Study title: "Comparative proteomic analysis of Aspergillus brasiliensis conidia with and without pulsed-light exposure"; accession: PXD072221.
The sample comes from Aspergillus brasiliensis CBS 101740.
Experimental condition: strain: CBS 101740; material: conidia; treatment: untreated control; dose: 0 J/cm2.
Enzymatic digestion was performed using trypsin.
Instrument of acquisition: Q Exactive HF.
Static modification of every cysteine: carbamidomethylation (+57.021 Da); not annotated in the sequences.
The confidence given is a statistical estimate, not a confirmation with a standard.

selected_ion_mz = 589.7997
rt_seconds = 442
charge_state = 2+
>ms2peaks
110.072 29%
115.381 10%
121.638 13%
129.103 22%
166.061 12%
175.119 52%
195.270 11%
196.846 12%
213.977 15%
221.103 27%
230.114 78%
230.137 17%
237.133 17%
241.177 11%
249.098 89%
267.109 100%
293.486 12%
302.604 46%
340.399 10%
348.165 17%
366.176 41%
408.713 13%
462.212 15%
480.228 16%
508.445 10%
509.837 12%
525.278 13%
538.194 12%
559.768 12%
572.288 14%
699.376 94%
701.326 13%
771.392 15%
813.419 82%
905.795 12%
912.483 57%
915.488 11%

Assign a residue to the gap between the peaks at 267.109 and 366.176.
For a gap of 99.067, the match is valine (V), with residue mass 99.068.

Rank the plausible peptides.
1. EHVNPQVAER (99%)

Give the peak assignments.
[(267.109, "b2"), (699.376, "y6"), (249.098, "b2-H2O"), (813.419, "y7"), (912.483, "y8"), (175.119, "y1"), (366.176, "b3"), (110.072, "immonium H"), (237.133, "HV internal"), (348.165, "b3-H2O"), (462.212, "b4-H2O"), (525.278, "y9 2+")]

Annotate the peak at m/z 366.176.
That peak, m/z 366.176, is b3: the first 3 residues (EHV), charge 1+.

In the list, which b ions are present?
b2 and b3.

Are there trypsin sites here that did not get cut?
Missed sites: 0.